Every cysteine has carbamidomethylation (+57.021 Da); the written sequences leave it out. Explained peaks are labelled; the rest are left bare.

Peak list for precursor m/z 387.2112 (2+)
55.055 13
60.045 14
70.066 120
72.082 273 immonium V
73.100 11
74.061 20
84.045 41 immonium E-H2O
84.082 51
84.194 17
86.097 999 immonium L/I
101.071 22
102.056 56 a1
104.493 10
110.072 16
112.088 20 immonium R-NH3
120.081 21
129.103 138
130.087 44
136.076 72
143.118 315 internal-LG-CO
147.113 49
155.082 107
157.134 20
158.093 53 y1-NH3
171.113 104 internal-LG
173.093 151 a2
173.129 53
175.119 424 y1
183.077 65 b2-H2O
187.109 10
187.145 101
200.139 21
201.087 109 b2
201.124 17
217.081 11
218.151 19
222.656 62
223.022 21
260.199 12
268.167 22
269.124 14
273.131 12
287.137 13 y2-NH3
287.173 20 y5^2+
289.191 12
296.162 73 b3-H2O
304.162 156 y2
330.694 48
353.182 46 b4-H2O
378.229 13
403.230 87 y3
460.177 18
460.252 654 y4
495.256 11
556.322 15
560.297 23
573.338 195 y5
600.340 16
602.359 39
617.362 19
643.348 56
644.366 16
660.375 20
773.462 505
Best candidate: EALGVER
Match confidence: 0.99
Modifications: none
Share of listed intensity explained: 67%
Bond coverage: 5 of 6
Observed mass: 772.408 Da
Cleavage: one end was not made by the enzyme
Order not shown by the fragments: E1-A2

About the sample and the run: The biological material was derived from Verticillium dahliae JR2. The proteins had been digested by trypsin. MS/MS acquired on Q Exactive HF. Fragments with a clear isotope pattern were recalculated as singly charged ions.